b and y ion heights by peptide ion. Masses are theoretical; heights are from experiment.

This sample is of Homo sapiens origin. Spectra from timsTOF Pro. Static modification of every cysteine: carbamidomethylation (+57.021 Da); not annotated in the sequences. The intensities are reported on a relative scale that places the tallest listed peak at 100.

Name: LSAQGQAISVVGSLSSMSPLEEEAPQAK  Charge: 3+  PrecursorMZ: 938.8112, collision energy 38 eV
[443.261,100%] "y4"
[514.298,32%] "y5"
[556.285,47%] "y10++"
[585.299,28%] "b6"
[599.801,59%] "y11++"
[643.341,52%] "y6"
[656.336,26%] "b7"
[665.321,44%] "y12++"
[769.420,97%] "b8"
[772.384,38%] "y7"
[901.426,36%] "y8"
[1054.589,42%] "b11"
[1111.563,73%] "y10"
[1111.611,45%] "b12"
[1198.595,20%] "y11"
[1198.643,49%] "b13"
[1311.727,32%] "b14"
[1329.635,31%] "y12"

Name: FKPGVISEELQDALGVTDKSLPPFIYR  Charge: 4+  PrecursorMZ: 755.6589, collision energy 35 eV
[348.197,57%] "y5++"
[396.724,69%] "y6++"
[430.245,53%] "b4"
[451.266,31%] "y3"
[529.313,26%] "b5"
[598.335,30%] "y4"
[614.832,44%] "b11++"
[642.397,40%] "b6"
[668.867,100%] "y11++"
[672.346,37%] "b12++"
[695.388,38%] "y5"
[707.864,52%] "b13++"
[718.401,60%] "y12++"
[729.429,30%] "b7"
[746.912,62%] "y13++"
[792.440,63%] "y6"
[803.454,80%] "y14++"
[838.972,51%] "y15++"
[842.451,6%] "b16++"
[858.472,36%] "b8"
[896.486,73%] "y16++"
[960.515,65%] "y17++"
[987.515,21%] "b9"
[1017.057,58%] "y18++"
[1058.052,43%] "b20++"
[1100.599,46%] "b10"

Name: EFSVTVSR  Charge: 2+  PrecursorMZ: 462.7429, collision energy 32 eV
[361.219,42%] "y3"
[462.267,48%] "y4"
[463.219,57%] "b4"
[561.336,36%] "y5"
[648.367,100%] "y6"
[795.436,23%] "y7"

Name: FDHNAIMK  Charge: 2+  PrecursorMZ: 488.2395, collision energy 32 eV
[514.204,100%] "b4"
[576.317,62%] "y5"
[585.242,97%] "b5"
[698.326,88%] "b6"
[713.376,59%] "y6"
[828.403,67%] "y7"

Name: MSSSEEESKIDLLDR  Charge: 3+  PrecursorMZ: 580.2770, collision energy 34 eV
[290.146,66%] "y2"
[306.112,77%] "b3"
[393.144,47%] "b4"
[480.280,59%] "y8++"
[516.314,93%] "y4"
[609.322,59%] "y10++"
[631.341,66%] "y5"
[673.844,64%] "y11++"
[717.360,100%] "y12++"
[744.425,50%] "y6"
[760.876,59%] "y13++"
[804.392,65%] "y14++"
[872.520,36%] "y7"
[959.552,80%] "y8"
[995.399,34%] "b9"
[1088.595,32%] "y9"
[1217.637,44%] "y10"

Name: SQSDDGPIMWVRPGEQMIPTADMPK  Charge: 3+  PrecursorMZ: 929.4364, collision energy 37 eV
[533.184,32%] "b5"
[590.205,73%] "b6"
[759.371,63%] "y7"
[785.889,41%] "y14++"
[800.342,54%] "b8"
[835.424,79%] "y15++"
[872.455,50%] "y8"
[892.407,73%] "b16++"
[928.463,83%] "y16++"
[931.383,68%] "b9"
[993.984,62%] "y17++"
[1014.469,73%] "b18++"
[1050.526,81%] "y18++"
[1127.563,100%] "y20++"
[1242.590,69%] "y22++"
[1286.106,55%] "y23++"